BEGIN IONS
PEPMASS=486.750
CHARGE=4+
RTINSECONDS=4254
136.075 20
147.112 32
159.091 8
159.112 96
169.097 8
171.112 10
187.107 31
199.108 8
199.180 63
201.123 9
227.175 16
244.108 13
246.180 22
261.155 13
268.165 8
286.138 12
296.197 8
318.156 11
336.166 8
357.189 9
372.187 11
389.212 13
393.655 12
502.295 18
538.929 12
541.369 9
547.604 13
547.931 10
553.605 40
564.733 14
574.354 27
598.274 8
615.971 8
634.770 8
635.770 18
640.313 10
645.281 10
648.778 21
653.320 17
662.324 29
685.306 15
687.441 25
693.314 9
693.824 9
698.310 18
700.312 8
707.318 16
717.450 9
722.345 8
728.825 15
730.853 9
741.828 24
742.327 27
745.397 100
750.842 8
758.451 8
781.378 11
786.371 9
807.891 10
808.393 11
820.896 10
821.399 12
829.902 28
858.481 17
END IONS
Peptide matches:
1. VSVPTHPEAVGDASLTVVK with a calcium ion in place of two protons (+37.947 Da); the site is not settled (confidence 90%)
Protein match: Versican core protein (VCAN, P13611)
Protein positions: 101-119
Taxon: Homo sapiens
Measured neutral mass: 1942.971 Da
Fragment assignments: {"147.112": "y1", "246.180": "y2", "717.450": "y7", "662.324": "y13++", "730.853": "y14++", "781.378": "y15++", "829.902": "y16++", "553.605": "y16+++", "187.107": "b2", "541.369": "y5-H2O", "653.320": "y13-H2O++", "722.345": "y14-NH3++", "820.896": "y16-H2O++", "821.399": "y16-NH3++", "169.097": "b2-H2O", "268.165": "b3-H2O", "159.112": "a2", "318.156": "internal-PTH-H2O", "336.166": "internal-PTH"}

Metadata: The sample was sourced from Homo sapiens. Conditions of this sample: material: brain tissue, Brodmann area 39; extract: sarkosyl-insoluble fraction; clinical group: progressive supranuclear palsy. The protease used was trypsin. MS2 spectra: HCD, acquired on Q Exactive HF.